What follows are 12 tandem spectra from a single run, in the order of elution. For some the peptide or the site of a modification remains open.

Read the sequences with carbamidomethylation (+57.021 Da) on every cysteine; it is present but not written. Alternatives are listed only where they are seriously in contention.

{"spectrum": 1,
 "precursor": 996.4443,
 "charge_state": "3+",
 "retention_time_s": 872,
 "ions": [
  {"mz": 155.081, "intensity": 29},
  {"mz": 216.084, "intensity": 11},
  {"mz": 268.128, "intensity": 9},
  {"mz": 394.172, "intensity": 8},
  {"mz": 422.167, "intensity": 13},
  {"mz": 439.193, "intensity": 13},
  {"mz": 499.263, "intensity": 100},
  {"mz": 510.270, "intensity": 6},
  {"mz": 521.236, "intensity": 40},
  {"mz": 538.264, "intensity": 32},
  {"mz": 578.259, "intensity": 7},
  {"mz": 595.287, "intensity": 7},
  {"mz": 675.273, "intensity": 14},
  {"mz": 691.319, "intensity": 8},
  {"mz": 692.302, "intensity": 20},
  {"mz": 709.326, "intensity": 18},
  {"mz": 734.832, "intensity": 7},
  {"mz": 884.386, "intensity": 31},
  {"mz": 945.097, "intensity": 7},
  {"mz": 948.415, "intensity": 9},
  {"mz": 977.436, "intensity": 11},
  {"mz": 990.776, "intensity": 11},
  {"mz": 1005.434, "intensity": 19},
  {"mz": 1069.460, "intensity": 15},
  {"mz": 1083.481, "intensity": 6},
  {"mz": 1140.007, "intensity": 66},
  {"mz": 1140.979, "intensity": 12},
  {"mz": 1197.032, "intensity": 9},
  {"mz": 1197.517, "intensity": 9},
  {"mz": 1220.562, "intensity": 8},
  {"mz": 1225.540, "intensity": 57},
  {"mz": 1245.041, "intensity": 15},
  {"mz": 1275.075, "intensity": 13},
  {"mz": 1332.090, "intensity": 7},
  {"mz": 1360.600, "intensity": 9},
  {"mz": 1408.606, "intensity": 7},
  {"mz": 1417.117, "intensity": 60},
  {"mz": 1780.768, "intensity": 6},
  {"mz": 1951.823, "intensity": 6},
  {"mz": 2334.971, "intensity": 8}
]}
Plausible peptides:
  GPP(ox)GNVGNP(ox)GVNGAP(ox)GEAGRDGNP(ox)GNDGPP(ox)GR [speculative, 35%]
Explained peaks: b2 = 155.081, b3 = 268.128, b5-NH3 = 422.167, b5 = 439.193, y5 = 499.263, a6 = 510.270, b6-NH3 = 521.236, b6 = 538.264, b7-NH3 = 578.259, b7 = 595.287, b8-H2O = 691.319, b8-NH3 = 692.302, b8 = 709.326, y15²⁺ = 734.832, y18²⁺ = 884.386, y20²⁺ = 948.415, y31³⁺ = 977.436, precursor-NH3³⁺ = 990.776, y21²⁺ = 1005.434, y11 = 1069.460, y23²⁺ = 1083.481, y24²⁺ = 1140.007, y25²⁺ = 1197.032, b14 = 1220.562, y26²⁺ = 1225.540, b27²⁺ = 1245.041, y27²⁺ = 1275.075, y28²⁺ = 1332.090, y29²⁺ = 1360.600, y30-NH3²⁺ = 1408.606, y30²⁺ = 1417.117

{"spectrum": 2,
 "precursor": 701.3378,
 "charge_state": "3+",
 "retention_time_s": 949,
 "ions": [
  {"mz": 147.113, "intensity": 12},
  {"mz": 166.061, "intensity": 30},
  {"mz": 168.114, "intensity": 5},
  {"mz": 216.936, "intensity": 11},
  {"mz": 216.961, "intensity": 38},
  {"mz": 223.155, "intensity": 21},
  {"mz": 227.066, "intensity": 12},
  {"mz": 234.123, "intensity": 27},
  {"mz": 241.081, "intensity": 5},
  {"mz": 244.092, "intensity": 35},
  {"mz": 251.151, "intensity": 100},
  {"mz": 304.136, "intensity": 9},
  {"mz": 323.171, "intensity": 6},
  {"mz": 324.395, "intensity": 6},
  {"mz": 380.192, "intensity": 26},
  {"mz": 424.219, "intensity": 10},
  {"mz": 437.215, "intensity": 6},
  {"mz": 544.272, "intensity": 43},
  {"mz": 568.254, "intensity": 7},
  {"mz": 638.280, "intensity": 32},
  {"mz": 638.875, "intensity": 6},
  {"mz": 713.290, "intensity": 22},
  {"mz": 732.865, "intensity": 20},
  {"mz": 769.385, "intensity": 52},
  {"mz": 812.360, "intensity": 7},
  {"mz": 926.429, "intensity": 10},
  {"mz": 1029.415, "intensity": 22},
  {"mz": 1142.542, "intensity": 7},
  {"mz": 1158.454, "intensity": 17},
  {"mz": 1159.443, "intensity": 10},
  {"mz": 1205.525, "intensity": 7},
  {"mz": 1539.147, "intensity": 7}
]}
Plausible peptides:
  LHEEEPPQNMKPQPGNEK [good, 90%]
Explained peaks: y1 = 147.113, a2 = 223.155, int NE = 244.092, b2 = 251.151, int PPQ = 323.171, b3 = 380.192, int PPQN = 437.215, y5 = 544.272, int PPQNM = 568.254, b5 = 638.280, y13²⁺ = 732.865, y7 = 769.385, y16²⁺ = 926.429, b10 = 1205.525

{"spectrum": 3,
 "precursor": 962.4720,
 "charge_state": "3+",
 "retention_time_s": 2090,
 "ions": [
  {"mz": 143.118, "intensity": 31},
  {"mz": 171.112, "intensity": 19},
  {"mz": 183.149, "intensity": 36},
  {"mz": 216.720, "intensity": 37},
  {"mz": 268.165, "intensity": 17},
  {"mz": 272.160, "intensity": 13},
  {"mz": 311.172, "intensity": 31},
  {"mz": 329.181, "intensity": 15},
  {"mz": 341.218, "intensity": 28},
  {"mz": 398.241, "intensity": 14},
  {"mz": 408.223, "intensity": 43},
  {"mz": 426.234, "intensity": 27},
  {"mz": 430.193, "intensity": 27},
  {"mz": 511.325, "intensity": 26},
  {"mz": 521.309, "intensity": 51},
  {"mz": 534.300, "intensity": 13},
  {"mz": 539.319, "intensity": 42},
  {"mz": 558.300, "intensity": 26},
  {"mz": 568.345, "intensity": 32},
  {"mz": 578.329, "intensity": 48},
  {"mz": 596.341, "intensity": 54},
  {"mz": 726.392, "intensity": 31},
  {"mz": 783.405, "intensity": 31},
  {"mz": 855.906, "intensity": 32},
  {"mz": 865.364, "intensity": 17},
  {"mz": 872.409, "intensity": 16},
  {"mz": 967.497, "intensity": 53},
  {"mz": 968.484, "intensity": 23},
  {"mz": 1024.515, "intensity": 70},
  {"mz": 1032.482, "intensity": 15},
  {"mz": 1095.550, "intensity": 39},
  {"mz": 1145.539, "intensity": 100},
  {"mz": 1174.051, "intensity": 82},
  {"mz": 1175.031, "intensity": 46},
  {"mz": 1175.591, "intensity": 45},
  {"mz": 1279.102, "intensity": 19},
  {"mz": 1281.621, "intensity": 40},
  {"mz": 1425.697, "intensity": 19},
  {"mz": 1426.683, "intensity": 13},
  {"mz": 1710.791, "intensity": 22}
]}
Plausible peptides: no peptide assigned

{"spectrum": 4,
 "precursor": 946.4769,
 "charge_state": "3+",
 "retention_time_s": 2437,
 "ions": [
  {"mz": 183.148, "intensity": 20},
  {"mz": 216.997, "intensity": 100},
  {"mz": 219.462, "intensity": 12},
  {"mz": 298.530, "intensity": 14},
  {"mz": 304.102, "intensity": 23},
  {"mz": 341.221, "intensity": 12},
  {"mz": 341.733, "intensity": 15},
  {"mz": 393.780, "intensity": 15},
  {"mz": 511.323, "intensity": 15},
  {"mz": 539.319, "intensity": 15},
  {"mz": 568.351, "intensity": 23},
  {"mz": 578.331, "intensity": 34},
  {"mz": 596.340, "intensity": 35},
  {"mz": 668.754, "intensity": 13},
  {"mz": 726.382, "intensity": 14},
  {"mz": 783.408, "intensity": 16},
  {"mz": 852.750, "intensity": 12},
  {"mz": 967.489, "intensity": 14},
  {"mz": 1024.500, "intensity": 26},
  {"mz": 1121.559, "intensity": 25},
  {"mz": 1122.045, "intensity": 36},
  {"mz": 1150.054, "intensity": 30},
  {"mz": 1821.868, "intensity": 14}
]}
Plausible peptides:
  GLTGPIGPPGPAGAP(ox)GDKGEAGPSGPAGPTGAR [speculative, 20%]
  GLTGPIGPP(ox)GPAGAPGDKGEAGPSGPAGPTGAR [speculative, 20%]
Explained peaks (best match): a6 = 511.323, b6 = 539.319, b7-H2O = 578.331, b7 = 596.340, y8 = 726.382, y9 = 783.408, y11 = 967.489, y12 = 1024.500, y26²⁺ = 1121.559, y27²⁺ = 1150.054

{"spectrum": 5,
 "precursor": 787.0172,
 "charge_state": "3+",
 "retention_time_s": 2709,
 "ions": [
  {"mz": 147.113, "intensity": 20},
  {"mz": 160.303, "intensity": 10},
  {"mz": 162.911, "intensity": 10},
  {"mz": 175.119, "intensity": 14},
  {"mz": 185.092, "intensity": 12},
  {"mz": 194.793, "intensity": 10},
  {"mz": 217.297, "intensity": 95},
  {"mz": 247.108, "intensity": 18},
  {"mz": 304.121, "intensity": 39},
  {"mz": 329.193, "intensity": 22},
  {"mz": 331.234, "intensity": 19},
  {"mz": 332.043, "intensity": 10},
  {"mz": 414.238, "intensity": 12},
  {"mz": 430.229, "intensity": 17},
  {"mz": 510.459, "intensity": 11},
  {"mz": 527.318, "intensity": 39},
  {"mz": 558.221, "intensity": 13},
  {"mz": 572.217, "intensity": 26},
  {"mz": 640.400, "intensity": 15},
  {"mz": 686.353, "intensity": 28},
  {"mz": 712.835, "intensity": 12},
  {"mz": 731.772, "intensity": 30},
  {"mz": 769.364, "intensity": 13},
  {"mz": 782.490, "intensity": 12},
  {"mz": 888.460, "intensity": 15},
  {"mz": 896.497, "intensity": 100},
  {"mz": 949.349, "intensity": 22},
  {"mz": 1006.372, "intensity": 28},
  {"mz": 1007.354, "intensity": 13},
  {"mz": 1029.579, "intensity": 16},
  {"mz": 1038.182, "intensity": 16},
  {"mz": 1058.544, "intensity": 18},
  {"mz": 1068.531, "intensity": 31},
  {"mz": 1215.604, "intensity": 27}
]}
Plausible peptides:
  RCELCDDGHFGDPLGSNGPVR via the M+1 peak [good, 90%]
Explained peaks: y1 = 175.119, b9²⁺ = 572.217, y7 = 686.353, b12²⁺ = 731.772, y9 = 896.497, b7 = 949.349, b8 = 1006.372, y11 = 1068.531, y12 = 1215.604

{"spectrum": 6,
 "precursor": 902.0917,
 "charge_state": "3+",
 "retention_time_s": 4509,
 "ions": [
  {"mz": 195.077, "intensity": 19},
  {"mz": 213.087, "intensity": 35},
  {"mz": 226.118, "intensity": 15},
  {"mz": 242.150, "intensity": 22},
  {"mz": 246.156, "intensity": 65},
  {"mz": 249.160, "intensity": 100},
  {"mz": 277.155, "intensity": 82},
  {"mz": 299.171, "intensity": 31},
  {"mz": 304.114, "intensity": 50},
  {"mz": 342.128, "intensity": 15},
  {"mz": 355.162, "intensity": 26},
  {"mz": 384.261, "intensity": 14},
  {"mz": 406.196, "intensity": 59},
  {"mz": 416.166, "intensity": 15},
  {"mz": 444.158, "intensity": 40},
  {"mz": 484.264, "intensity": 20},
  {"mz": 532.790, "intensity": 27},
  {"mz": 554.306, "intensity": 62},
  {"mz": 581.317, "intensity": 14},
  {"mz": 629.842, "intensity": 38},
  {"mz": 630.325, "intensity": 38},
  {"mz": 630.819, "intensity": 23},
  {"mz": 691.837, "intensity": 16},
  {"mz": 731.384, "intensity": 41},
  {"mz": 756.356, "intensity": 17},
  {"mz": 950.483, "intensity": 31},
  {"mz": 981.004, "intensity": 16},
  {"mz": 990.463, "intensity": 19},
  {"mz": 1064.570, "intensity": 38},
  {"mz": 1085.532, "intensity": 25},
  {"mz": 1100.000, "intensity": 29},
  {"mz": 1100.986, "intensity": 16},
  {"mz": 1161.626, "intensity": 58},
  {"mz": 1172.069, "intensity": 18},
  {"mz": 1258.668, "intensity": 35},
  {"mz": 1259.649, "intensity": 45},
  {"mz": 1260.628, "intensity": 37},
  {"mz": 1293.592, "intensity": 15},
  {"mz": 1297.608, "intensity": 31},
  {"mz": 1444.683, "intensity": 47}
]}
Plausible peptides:
  YLEVGYVDDTQFVRFDSDAPNPR via the M+1 peak [tentative, 55%]
  YLEVGYVDDTQ(deam)FVRFDSDAPNPR [speculative, 5%]
Explained peaks (best match): a2 = 249.160, b2 = 277.155, b3 = 406.196, y5 = 554.306, y7 = 756.356, y19²⁺ = 1100.000

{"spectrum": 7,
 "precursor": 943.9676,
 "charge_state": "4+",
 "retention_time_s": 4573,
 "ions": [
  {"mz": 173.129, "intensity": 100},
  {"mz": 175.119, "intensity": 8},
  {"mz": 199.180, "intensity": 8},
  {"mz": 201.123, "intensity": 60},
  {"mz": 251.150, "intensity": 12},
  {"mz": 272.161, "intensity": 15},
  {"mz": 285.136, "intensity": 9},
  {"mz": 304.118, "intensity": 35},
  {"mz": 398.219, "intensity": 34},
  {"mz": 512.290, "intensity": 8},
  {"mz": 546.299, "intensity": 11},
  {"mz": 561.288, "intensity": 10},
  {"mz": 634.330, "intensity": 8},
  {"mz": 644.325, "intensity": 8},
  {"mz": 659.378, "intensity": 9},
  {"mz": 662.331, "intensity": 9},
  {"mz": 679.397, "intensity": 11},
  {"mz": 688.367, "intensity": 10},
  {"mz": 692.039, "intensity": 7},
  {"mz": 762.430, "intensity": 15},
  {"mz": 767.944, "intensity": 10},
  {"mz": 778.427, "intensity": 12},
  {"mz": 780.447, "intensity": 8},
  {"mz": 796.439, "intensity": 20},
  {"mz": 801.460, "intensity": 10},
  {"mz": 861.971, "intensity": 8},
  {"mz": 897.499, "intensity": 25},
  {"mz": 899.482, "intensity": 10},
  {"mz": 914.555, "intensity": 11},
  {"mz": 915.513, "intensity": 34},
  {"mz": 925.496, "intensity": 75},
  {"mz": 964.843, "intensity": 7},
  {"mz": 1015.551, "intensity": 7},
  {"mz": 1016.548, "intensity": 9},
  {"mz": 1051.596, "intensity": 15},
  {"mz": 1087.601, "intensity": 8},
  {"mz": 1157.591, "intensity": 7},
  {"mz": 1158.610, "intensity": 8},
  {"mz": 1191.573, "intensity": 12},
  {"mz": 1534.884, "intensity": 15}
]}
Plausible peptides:
  TVASDGCSTPLREEGGCSLASTPATTLHLLQLSGQR via the M+2 peak [good, 90%]
Explained peaks: a2 = 173.129, y1 = 175.119, b2 = 201.123, int LH = 251.150, b3 = 272.161, y14³⁺ = 512.290, y6 = 688.367, y14²⁺ = 767.944, y7 = 801.460, y16²⁺ = 861.971, y17²⁺ = 897.499, y8 = 914.555, y27³⁺ = 964.843, y9 = 1051.596, y14 = 1534.884

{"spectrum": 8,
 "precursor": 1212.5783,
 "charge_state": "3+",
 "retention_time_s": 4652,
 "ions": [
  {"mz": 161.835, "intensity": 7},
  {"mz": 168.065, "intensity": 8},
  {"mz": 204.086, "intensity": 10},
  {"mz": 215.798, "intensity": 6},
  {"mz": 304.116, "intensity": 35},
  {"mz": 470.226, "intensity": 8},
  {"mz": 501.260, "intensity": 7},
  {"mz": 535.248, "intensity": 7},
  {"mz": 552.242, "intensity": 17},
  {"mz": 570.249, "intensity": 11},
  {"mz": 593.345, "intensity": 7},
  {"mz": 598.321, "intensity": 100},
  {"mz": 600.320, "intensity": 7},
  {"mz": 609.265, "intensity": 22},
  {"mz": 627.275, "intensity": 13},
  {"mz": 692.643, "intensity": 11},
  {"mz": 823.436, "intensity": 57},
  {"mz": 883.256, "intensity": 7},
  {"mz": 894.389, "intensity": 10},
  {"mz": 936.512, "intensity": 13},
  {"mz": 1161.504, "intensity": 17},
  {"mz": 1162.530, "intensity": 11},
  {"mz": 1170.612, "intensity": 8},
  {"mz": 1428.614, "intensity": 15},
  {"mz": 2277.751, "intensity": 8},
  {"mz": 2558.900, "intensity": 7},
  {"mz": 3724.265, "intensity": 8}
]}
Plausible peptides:
  TGDAGPAGPP(ox)GP(ox)PGP(ox)PGPPGPPSGGYDLSFLPQPPQEK [speculative, 10%]
  TGDAGPAGP(ox)PGPP(ox)GP(ox)PGPPGPPSGGYDLSFLPQPPQEK [speculative, 10%]
  TGDAGPAGP(ox)PGP(ox)PGPP(ox)GPPGPPSGGYDLSFLPQPPQEK [speculative, 10%]
Explained peaks (best match): y4 = 501.260, int PP(ox)GP(ox)PG = 535.248, b7-H2O = 552.242, b7 = 570.249, y5 = 598.321, b8-H2O = 609.265, b8 = 627.275, y7 = 823.436, b11 = 894.389, y8 = 936.512, b14 = 1161.504, y10 = 1170.612, b17 = 1428.614

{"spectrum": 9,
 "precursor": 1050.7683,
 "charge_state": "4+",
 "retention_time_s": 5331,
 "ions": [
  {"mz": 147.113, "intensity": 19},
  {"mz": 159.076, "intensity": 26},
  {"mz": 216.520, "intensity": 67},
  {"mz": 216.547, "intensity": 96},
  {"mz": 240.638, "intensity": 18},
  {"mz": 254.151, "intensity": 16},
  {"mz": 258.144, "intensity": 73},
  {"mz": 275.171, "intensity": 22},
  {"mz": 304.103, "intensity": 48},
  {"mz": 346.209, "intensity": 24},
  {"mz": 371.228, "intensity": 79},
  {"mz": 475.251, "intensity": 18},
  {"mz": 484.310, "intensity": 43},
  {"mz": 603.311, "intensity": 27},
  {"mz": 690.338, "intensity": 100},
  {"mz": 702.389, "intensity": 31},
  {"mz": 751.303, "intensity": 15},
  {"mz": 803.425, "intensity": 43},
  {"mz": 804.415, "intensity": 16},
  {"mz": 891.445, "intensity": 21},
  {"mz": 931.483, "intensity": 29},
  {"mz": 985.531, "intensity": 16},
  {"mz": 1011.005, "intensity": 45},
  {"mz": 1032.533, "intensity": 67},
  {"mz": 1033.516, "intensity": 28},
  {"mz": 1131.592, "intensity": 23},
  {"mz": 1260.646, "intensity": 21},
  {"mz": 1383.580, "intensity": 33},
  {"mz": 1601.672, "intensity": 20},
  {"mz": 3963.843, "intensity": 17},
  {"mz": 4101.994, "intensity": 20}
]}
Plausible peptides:
  SAVLISTKPGCFIAGADLNMLNSCTTSQEVTQISQEAQK via the M+2 peak [good, 90%]
Explained peaks: y1 = 147.113, b2 = 159.076, b3 = 258.144, y2 = 275.171, y3 = 346.209, b4 = 371.228, y4 = 475.251, b5 = 484.310, y5 = 603.311, y6 = 690.338, y7 = 803.425, y8 = 931.483, y9 = 1032.533, y10 = 1131.592, y11 = 1260.646

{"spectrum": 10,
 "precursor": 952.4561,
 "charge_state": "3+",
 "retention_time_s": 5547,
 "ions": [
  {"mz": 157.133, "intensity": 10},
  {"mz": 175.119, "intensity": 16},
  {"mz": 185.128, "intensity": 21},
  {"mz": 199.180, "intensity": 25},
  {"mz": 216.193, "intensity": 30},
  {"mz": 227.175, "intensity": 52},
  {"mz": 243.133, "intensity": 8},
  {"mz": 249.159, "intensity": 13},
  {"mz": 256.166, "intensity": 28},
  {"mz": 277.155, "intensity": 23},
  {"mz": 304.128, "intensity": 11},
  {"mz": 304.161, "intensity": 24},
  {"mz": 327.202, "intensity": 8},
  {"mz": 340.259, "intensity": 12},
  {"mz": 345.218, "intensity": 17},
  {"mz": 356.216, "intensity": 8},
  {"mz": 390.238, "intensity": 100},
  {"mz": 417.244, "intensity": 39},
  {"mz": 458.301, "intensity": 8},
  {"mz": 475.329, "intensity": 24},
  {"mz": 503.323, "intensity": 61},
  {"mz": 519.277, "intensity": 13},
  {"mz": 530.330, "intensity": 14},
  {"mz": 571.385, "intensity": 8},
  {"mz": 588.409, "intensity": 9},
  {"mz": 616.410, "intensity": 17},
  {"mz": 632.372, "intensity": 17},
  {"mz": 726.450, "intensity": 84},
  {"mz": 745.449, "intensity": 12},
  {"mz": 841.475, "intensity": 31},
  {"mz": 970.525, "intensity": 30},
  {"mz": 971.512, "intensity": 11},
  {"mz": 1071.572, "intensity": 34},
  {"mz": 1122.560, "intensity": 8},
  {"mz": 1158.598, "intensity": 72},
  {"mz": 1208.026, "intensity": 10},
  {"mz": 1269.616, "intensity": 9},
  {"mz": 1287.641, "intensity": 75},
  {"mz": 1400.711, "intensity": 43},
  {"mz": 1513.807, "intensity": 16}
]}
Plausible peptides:
  LAALASDFSEDTLQEKIEEMAEQER via the M+2 peak [speculative, 30%]
Explained peaks: a2 = 157.133, y1 = 175.119, b2 = 185.128, b3 = 256.166, y2 = 304.161

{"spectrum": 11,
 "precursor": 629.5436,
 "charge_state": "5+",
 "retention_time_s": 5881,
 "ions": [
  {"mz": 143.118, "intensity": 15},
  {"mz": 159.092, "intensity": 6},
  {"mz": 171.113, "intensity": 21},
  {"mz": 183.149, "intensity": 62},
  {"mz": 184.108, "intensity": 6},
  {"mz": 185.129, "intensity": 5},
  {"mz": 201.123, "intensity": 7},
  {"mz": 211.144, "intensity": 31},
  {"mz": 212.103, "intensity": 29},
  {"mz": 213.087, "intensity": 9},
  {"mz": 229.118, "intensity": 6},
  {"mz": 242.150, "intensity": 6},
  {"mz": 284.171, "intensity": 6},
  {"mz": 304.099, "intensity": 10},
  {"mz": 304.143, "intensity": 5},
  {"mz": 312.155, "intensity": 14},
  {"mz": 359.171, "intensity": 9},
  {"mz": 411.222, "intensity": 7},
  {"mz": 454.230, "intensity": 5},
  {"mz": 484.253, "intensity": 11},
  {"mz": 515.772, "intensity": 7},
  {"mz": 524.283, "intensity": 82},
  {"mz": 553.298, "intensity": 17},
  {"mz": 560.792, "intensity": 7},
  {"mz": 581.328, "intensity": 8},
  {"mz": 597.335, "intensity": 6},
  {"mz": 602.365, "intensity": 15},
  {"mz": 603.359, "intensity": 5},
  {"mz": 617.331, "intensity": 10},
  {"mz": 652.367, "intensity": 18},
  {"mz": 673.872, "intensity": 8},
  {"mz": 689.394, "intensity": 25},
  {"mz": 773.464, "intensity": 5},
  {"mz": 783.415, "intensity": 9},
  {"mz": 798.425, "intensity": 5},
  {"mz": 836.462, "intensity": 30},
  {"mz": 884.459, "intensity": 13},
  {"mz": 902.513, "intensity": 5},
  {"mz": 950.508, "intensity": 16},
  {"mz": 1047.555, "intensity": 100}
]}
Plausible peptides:
  VAAPDVVVPTLDTVRHEALLYTWLAEHK [good, 90%]
Explained peaks: a2 = 143.118, imm(W) = 159.092, b2 = 171.113, b3 = 242.150, y2 = 284.171, int PDV = 312.155, int PDVV = 411.222, b5 = 454.230, y4 = 484.253, b6 = 553.298, y5 = 597.335, b7 = 652.367, y6 = 783.415, y20³⁺ = 798.425, y7 = 884.459

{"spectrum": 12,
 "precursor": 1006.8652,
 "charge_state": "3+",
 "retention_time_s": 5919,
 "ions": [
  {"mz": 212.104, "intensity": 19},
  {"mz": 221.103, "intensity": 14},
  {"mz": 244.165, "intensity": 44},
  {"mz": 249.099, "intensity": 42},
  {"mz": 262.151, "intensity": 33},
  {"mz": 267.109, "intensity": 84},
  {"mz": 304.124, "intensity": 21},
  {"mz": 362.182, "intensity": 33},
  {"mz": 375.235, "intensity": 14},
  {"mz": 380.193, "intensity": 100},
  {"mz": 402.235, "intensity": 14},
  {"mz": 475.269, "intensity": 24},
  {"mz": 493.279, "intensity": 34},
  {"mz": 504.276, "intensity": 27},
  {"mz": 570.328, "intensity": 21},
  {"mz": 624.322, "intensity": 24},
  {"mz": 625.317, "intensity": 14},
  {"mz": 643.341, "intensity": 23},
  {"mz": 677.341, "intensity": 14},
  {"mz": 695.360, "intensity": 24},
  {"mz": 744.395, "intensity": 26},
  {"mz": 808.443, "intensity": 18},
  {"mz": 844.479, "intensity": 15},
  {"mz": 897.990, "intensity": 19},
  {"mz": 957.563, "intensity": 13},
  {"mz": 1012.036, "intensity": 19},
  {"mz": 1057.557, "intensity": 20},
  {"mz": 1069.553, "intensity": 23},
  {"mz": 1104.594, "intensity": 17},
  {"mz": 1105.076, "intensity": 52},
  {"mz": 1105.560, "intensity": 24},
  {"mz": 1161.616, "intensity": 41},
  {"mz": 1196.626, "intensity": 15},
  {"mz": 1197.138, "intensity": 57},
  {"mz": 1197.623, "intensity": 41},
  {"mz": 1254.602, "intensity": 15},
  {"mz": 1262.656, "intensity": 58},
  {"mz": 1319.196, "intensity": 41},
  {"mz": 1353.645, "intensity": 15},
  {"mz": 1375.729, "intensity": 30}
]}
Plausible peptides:
  EHLLMALADIDSLLIQ(deam)ASHTQRPAESR via the M+2 peak [tentative, 45%]
  EHLLMALADIDSLLIQASHTQ(deam)RPAESR via the M+2 peak [tentative, 45%]
Explained peaks (best match): b2-H2O = 249.099, y2 = 262.151, b2 = 267.109, b3-H2O = 362.182, b3 = 380.193, b4-H2O = 475.269, b4 = 493.279, b5 = 624.322, b6-H2O = 677.341, b6 = 695.360, b7 = 808.443, y16²⁺ = 897.990, y18²⁺ = 1012.036, y19²⁺ = 1069.553, y20²⁺ = 1105.076, y21²⁺ = 1161.616, y22²⁺ = 1197.138, y23²⁺ = 1262.656, y24²⁺ = 1319.196, y25²⁺ = 1375.729

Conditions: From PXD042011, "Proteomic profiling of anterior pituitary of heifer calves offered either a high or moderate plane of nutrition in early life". The analysed material came from Bos taurus. Peptides were produced with trypsin as the protease. The instrument was Q Exactive HF, and the fragmentation method was HCD.